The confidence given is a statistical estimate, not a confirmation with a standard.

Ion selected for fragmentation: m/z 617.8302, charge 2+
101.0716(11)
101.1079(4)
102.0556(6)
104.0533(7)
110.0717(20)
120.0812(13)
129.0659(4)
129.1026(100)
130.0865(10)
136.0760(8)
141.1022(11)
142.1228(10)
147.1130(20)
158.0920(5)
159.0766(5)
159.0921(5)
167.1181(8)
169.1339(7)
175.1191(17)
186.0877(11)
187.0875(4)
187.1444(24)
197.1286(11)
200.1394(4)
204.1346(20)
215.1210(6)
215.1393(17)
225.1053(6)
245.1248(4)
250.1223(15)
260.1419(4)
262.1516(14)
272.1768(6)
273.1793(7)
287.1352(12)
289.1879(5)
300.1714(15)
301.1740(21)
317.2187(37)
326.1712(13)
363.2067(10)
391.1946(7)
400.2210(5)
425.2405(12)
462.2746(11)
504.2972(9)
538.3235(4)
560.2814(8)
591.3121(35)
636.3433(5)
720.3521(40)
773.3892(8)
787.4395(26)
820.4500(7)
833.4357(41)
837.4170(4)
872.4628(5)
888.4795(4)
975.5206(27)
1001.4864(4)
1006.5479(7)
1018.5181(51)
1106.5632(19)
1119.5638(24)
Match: KMSTPVEVLCK [0.99]
Modifications: none
Monoisotopic mass: 1233.6461 Da
Precursor error: -0.2 ppm
Cleavages seen: 9 of 10
Neutral mass: 1233.646 Da
Order not fixed by the main ion series: P5-V6
Marked peaks:
101.0716(11) = ?
101.1079(4) = a1
102.0556(6) = imm E
104.0533(7) = imm M
110.0717(20) = ?
120.0812(13) = ?
129.0659(4) = ?
129.1026(100) = y1-18
130.0865(10) = y1-17
136.0760(8) = ?
141.1022(11) = ?
142.1228(10) = ?
147.1130(20) = y1
158.0920(5) = ?
159.0766(5) = ?
159.0921(5) = ?
167.1181(8) = ?
169.1339(7) = ?
175.1191(17) = ?
186.0877(11) = ?
187.0875(4) = ?
187.1444(24) = ?
197.1286(11) = ?
200.1394(4) = ?
204.1346(20) = ?
215.1210(6) = ?
215.1393(17) = ?
225.1053(6) = ?
245.1248(4) = ?
250.1223(15) = y2
260.1419(4) = b2
262.1516(14) = ?
272.1768(6) = ?
273.1793(7) = ?
287.1352(12) = ?
289.1879(5) = ?
300.1714(15) = ?
301.1740(21) = ?
317.2187(37) = ?
326.1712(13) = internal-PVE
363.2067(10) = y3
391.1946(7) = ?
400.2210(5) = ?
425.2405(12) = internal-PVEV
462.2746(11) = y4
504.2972(9) = ?
538.3235(4) = internal-PVEVL
560.2814(8) = ?
591.3121(35) = y5
636.3433(5) = ?
720.3521(40) = ?
773.3892(8) = b7
787.4395(26) = y7
820.4500(7) = ?
833.4357(41) = ?
837.4170(4) = ?
872.4628(5) = b8
888.4795(4) = y8
975.5206(27) = y9
1001.4864(4) = ?
1006.5479(7) = ?
1018.5181(51) = ?
1106.5632(19) = y10
1119.5638(24) = ?

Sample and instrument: The sample is from Homo sapiens. Sample conditions: strain: MCF7; material: whole cell lysate; extract: affinity pull-down on immobilised UNC0965 (biotinylated UNC0638). Protease for the digest: trypsin. Instrument: Q Exactive. The software merged each recognised isotope cluster into one peak at charge 1.